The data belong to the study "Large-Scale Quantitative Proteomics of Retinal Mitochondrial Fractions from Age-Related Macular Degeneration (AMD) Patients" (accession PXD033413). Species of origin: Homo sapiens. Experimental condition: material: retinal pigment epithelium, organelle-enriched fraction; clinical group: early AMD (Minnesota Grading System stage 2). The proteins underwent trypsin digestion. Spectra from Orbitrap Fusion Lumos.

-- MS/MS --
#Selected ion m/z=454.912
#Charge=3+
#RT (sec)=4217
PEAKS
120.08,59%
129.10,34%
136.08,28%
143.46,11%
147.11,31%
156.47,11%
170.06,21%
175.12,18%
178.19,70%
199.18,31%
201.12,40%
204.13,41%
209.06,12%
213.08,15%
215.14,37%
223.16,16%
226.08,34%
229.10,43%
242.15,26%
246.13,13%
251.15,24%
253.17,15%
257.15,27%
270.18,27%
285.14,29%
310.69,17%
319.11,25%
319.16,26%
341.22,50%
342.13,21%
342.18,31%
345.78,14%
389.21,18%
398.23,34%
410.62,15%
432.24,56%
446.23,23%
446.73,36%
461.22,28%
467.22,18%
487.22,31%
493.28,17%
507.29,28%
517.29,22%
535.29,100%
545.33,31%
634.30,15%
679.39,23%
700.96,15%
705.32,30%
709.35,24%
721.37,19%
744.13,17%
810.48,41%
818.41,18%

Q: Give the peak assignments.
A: y1 +K 147.11; y2 +G 204.13; y3 +D 319.16; y4 +I 432.24; y5 +I 545.33; b4 487.22; b6 +FA 705.32; b7 +L 818.41; y1-H2O 129.10; immonium F 120.08

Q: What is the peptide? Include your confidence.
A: KENDFALIIDGK
How sure: high

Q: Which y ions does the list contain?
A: y1, y2, y3, y4 and y5.